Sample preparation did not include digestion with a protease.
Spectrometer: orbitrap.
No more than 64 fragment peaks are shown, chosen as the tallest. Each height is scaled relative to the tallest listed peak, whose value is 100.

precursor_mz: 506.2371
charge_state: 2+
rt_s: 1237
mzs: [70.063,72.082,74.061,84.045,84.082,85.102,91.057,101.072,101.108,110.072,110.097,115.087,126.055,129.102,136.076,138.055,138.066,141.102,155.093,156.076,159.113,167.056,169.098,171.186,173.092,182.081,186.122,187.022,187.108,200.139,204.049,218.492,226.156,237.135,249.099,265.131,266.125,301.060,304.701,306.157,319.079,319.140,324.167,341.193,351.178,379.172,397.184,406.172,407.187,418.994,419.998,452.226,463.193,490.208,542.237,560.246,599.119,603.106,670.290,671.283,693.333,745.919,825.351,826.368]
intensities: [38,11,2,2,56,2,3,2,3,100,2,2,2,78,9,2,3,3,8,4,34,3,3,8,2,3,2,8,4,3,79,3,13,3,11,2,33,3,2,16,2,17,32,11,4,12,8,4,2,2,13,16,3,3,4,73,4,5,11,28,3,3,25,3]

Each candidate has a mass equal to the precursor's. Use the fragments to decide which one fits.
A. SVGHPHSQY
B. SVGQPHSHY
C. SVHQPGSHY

(C)

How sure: high
Identified fragments:
110.072  H immonium
560.246  y5
159.113  a2
266.125  int(HQ)
324.167  b3
671.283  y6-NH3
319.140  y2
452.226  b4
306.157  b3-H2O
379.172  int(PGSH)
72.082  V immonium
670.290  y6-H2O
136.076  Y immonium
542.237  y5-H2O
187.108  b2
406.172  y3
463.193  y4
182.081  y1
169.098  b2-H2O
693.333  b7
237.135  int(VH)
84.045  Q-NH3 immonium
407.187  b8-NH3 2+
101.072  Q immonium